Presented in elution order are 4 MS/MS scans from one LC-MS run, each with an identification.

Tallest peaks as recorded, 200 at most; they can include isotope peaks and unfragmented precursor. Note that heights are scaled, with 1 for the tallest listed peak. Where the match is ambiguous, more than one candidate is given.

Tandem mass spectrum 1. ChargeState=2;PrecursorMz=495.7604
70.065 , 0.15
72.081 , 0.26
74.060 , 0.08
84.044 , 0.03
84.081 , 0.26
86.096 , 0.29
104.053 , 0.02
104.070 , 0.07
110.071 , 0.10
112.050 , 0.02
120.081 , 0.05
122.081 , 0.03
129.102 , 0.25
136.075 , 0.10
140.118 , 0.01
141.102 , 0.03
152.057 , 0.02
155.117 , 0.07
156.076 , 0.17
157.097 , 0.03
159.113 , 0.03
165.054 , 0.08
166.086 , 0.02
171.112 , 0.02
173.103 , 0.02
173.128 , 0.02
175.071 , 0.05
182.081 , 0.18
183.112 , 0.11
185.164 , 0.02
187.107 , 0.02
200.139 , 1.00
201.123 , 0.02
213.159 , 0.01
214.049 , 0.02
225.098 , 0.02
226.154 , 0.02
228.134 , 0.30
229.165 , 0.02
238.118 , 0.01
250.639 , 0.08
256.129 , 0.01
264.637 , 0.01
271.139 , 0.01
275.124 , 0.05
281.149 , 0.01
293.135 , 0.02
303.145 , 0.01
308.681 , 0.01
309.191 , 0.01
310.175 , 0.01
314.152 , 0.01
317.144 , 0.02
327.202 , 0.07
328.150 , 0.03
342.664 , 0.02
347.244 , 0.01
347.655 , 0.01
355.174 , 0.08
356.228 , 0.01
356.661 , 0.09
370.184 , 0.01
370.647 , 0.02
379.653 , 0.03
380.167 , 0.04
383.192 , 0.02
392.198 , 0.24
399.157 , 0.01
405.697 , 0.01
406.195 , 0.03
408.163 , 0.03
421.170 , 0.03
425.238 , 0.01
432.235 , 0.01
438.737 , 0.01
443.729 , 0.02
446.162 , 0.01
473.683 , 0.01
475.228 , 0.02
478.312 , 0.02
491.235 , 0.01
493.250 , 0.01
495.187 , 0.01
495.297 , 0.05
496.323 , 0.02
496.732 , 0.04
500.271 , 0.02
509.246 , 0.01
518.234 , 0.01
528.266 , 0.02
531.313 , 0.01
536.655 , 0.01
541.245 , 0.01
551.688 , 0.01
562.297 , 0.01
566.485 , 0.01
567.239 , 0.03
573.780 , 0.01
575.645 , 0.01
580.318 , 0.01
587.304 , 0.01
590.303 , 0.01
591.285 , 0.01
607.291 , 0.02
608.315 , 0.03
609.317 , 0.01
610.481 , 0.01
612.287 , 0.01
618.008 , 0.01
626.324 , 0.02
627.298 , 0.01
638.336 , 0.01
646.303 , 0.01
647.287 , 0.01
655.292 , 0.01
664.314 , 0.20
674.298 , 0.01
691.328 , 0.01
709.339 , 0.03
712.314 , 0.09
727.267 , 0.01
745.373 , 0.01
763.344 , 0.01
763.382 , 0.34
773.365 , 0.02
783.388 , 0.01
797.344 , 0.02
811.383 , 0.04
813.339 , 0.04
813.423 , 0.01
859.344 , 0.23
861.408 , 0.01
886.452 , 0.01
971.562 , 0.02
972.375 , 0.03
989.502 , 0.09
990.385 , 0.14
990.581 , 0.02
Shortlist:
1) NIVGNISHH (prob. 0.99)
Cleavages seen: 8 of 8
Source protein: Dedicator of cytokinesis protein 7 (DOCK7, Q96N67)
Ions assigned: 72.081: imm(V), 86.096: imm(L/I), 110.071: imm(H), 129.102: internal VG-CO, 156.076: y1, 157.097: internal VG, 173.128: internal IS-CO, 183.112: internal IS-H2O, 185.164: internal IV-CO, 200.139: a2, 201.123: internal IS, 213.159: internal IV, 225.098: internal SH, 228.134: b2, 271.139: internal VGN, 275.124: y2-H2O, 293.135: y2, 309.191: b3-H2O, 310.175: b3-NH3, 327.202: b3, 380.167: y3, 438.737: y8++, 493.250: y4, 607.291: y5, 646.303: y6-H2O, 647.287: y6-NH3, 664.314: y6, 745.373: y7-H2O, 763.382: y7

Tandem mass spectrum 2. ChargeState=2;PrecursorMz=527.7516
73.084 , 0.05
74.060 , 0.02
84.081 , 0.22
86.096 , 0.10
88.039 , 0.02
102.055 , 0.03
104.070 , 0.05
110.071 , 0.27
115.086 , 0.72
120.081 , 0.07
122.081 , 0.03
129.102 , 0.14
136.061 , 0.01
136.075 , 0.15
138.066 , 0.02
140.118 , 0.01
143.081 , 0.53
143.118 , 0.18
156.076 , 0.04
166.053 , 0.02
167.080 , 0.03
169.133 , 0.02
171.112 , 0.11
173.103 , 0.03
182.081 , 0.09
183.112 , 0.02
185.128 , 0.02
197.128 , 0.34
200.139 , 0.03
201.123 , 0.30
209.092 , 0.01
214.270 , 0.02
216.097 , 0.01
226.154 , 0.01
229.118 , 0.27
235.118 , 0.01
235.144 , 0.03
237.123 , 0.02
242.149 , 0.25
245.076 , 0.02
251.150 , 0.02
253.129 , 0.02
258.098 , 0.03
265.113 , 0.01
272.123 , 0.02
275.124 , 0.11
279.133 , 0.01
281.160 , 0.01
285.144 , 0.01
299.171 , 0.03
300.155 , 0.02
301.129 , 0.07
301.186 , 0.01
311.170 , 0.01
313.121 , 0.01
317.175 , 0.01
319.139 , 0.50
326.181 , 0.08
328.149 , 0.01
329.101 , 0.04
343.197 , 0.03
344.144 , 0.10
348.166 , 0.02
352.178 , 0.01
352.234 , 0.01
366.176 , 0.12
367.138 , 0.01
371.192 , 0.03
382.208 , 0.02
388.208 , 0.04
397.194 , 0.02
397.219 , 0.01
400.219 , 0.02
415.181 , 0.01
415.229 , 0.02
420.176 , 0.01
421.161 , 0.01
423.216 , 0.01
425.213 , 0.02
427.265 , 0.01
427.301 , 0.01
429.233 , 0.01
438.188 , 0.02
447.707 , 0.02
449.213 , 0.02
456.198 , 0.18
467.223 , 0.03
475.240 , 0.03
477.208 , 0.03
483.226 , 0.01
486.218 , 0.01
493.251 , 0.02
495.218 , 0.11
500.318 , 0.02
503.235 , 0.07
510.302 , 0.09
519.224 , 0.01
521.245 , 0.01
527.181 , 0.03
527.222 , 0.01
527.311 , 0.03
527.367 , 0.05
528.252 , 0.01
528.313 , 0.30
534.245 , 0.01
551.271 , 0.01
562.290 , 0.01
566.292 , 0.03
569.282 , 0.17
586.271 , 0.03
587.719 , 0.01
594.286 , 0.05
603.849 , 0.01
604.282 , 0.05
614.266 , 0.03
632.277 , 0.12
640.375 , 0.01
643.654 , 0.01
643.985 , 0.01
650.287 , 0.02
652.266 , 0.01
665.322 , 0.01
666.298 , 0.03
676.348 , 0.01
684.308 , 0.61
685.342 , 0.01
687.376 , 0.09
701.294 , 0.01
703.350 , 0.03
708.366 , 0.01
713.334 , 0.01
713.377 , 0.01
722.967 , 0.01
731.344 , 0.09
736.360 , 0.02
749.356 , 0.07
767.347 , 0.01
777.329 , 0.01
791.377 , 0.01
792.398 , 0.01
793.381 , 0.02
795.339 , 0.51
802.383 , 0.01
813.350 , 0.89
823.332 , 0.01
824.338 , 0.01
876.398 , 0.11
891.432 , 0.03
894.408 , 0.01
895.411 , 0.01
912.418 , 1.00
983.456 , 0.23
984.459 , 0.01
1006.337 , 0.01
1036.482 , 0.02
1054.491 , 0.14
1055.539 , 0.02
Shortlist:
1) AAVEDLHHY (prob. 0.99)
Cleavages seen: 8 of 8
Source protein: Phosphatidylserine decarboxylase proenzyme, mitochondrial (PISD, Q9UG56)
Ions assigned: 86.096: imm(L/I), 88.039: imm(D), 102.055: imm(E), 110.071: imm(H), 115.086: a2, 136.075: imm(Y), 143.081: b2, 143.118: internal AV-CO, 171.112: internal AV, 182.081: y1, 201.123: internal VE-CO, 229.118: internal VE, 242.149: b3, 245.076: internal ED, 251.150: internal LH, 275.124: internal HH, 285.144: y4++, 300.155: internal AVE, 301.129: y2-H2O, 319.139: y2, 343.197: a4, 344.144: internal VED, 366.176: internal DLH, 371.192: b4, 388.208: internal LHH, 415.181: internal AVED, 438.188: y3-H2O, 447.707: y7-H2O++, 456.198: y3, 483.226: y8-H2O++, 486.218: b5, 495.218: internal EDLH, 503.235: internal DLHH, 551.271: y4-H2O, 569.282: y4, 666.298: y5-H2O, 684.308: y5, 708.366: a7, 736.360: b7, 795.339: y6-H2O, 813.350: y6, 894.408: y7-H2O, 895.411: y7-H2O isotope, 912.418: y7, 983.456: y8, 984.459: y8 isotope, 1054.491: parent

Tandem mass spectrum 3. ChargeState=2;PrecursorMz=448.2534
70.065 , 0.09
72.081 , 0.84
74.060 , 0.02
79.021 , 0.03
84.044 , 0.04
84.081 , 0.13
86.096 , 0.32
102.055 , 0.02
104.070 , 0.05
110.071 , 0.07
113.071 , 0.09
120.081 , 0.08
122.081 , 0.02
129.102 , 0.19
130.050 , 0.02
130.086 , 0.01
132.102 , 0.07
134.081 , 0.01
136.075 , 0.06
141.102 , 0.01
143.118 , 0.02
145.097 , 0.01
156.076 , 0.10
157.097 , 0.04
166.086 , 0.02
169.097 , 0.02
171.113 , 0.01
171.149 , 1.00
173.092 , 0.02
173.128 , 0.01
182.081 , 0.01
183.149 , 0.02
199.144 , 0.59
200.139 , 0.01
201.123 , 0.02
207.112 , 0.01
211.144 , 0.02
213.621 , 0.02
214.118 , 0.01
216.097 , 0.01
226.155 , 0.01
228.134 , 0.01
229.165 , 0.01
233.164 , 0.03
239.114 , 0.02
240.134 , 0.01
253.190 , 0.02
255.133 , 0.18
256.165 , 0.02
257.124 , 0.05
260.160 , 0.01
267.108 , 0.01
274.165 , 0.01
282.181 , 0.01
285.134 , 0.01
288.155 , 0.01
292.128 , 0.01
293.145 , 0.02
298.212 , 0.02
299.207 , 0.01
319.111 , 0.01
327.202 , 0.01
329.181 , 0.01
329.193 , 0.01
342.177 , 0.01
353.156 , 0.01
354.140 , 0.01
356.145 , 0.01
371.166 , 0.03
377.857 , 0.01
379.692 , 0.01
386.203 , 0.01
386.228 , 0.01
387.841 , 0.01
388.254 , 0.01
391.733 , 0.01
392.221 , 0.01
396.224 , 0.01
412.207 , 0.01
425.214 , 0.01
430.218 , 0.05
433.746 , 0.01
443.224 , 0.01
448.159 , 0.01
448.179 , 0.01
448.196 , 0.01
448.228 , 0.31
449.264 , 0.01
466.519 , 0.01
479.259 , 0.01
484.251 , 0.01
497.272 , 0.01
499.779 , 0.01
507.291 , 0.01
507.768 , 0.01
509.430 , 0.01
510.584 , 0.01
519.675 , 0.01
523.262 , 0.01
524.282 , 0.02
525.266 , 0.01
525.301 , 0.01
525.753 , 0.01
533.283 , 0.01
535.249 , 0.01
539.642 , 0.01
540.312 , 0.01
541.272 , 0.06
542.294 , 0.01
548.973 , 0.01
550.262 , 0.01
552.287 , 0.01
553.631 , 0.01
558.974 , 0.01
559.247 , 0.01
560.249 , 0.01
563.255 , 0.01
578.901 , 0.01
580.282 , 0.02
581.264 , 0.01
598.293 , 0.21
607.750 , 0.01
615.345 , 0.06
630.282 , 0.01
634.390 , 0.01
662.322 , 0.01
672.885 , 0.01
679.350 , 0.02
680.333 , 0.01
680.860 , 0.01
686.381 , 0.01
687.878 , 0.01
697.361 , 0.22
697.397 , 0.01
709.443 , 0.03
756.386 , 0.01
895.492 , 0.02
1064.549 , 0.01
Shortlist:
1) VVVGGLNTH (prob. 0.99)
Cleavages seen: 7 of 8
Source protein: Large ribosomal subunit protein uL24m (MRPL24, Q96A35)
Ions assigned: 72.081: imm(V), 74.060: imm(T), 86.096: imm(L/I), 110.071: imm(H), 129.102: internal VG-CO, 143.118: internal GL-CO, 156.076: y1, 157.097: internal VG, 171.113: internal GL, 171.149: a2, 199.144: b2, 200.139: internal LN-CO, 214.118: internal VGG, 216.097: internal NT, 228.134: internal LN, 239.114: y2-H2O, 256.165: internal VVG, 257.124: y2, 298.212: b3, 327.202: internal VGGL, 329.181: internal LNT, 342.177: internal GGLN, 353.156: y3-H2O, 354.140: y3-NH3, 371.166: y3, 386.203: internal GLNT, 484.251: y4, 523.262: y5-H2O, 541.272: y5, 580.282: y6-H2O, 581.264: y6-NH3, 598.293: y6, 679.350: y7-H2O, 680.333: y7-NH3, 697.361: y7, 895.492: parent

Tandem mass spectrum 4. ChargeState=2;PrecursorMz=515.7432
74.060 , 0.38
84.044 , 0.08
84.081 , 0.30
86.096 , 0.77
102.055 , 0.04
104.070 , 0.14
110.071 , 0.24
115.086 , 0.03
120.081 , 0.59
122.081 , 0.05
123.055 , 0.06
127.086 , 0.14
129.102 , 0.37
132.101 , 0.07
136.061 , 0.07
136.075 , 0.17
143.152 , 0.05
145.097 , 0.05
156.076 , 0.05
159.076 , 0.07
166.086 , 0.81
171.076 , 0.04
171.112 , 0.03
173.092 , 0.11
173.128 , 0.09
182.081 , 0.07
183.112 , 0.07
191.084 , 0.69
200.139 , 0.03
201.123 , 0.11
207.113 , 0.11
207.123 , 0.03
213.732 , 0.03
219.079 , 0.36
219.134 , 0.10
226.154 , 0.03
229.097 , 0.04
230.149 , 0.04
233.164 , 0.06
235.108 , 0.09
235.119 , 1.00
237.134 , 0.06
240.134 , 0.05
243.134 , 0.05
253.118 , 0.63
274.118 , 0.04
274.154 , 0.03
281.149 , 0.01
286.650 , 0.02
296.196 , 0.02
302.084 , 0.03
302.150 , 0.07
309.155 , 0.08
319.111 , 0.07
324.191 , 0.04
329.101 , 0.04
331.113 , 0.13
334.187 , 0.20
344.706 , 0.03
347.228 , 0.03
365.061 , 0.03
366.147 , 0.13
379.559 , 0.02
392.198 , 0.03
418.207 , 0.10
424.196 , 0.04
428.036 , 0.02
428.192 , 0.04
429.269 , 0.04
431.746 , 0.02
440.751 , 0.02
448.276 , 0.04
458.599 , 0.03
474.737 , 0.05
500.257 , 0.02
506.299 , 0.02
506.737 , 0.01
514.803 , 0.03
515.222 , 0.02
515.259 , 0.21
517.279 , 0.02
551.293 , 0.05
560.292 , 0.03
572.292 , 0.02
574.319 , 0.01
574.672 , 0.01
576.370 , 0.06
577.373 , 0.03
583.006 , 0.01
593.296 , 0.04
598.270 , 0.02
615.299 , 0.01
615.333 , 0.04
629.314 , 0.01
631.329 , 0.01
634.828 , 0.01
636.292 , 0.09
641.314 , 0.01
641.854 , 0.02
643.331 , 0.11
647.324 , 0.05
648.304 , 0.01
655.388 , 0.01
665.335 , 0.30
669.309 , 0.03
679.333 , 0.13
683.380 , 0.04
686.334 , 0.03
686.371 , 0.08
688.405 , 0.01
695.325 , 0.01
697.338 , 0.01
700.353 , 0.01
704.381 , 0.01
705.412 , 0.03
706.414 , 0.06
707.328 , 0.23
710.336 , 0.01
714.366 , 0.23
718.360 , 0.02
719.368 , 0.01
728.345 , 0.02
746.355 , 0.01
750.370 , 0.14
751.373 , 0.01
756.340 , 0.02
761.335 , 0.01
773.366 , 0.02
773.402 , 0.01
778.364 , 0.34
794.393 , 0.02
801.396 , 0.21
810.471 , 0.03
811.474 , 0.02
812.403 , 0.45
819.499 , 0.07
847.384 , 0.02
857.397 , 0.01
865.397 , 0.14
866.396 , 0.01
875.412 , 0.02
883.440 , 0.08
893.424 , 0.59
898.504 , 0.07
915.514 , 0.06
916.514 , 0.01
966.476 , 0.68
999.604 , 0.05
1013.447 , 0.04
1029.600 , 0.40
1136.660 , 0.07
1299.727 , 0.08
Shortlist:
1) M(+15.99)AFNRAASF (prob. 0.99)
Cleavages seen: 8 of 8
Source protein: Protein timeless homolog (TIMELESS, Q9UNS1)
Ions assigned: 120.081: imm(F), 166.086: y1, 191.084: a2, 219.079: b2, 235.108: y2-H2O, 253.118: y2, 302.150: b3-CH4SO, 366.147: b3, 424.196: b8-H2O++, 506.737: parent-H2O++, 551.293: y5, 572.292: b5-CH4SO, 636.292: b5, 643.331: b6-CH4SO, 647.324: y6-H2O, 648.304: y6-NH3, 665.335: y6, 679.333: a6, 707.328: b6, 714.366: b7-CH4SO, 750.370: a7, 751.373: a7 isotope, 761.335: b7-NH3, 778.364: b7, 794.393: y7-H2O, 801.396: b8-CH4SO, 812.403: y7, 847.384: b8-H2O, 865.397: b8, 866.396: b8 isotope, 883.440: y8

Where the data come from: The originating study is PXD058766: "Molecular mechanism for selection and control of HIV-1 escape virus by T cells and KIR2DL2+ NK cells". The study covers Homo sapiens and Human immunodeficiency virus 1. Sample conditions: strain: CD4.221-C*12:02; material: B lymphoblastoid cells; treatment: HIV-1 NL4-3 infection; genotype: virus wild type; time: 3 days post infection; extract: HLA class I peptides (W6/32 immunoprecipitation); fraction: odd fraction pool. The peptides were analyzed without enzymatic digestion. For these measurements the instrument was Q Exactive HF.